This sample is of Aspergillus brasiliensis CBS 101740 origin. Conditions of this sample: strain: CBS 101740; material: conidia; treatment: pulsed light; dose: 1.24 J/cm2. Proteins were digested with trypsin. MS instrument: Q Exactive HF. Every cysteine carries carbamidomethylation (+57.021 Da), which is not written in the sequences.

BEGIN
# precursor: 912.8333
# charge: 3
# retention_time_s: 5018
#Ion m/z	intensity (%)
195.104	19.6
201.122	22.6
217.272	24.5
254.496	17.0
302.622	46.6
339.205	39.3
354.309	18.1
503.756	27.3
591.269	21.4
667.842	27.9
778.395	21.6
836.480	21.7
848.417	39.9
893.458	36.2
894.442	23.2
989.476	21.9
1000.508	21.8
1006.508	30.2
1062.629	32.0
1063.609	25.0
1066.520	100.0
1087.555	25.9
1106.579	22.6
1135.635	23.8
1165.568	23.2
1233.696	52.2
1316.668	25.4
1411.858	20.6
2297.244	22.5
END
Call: KLVPLEPEVEVPLQVFAASVEETGR
Certainty: about even
Precursor neutral mass: 2735.478 Da
Ions assigned: 591.269 = y(5); 848.417 = y(8); 1066.520 = y(10); 1165.568 = y(11); 1233.696 = b(11)